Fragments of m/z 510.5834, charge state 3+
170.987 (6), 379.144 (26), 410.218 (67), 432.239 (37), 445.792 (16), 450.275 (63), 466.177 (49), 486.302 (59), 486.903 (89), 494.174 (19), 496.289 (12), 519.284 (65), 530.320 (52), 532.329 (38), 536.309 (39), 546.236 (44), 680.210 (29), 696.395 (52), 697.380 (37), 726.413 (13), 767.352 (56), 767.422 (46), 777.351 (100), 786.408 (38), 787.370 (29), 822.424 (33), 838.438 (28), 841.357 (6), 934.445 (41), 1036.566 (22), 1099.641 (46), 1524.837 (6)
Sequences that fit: {"AC(cam)FDPTAAPHMLAK": 0.90}
Modifications: carbamidomethylation on C2
Chemical formula: C67H104N18O19S2
Calculated monoisotopic mass: 1528.7167 Da
Protein's organism: Chlamydomonas reinhardtii
Measured neutral mass: 1528.728 Da
Residues whose order the peaks leave open: C2-F3, P5-A7, P9-K14
Assigned peaks: 696.395 = y(6) | 767.422 = y(7) | 1036.566 = y(10) | 486.903 = y(13)(3+) | 379.144 = b(3) | 494.174 = b(4) | 466.177 = a(4)

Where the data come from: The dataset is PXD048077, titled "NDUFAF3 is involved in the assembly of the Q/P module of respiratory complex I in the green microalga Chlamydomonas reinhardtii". organism=Chlamydomonas reinhardtii. The sample: material: purified mitochondria; extract: immunoprecipitation eluate. Digestion protease: trypsin. Instrument for these spectra: Q Exactive.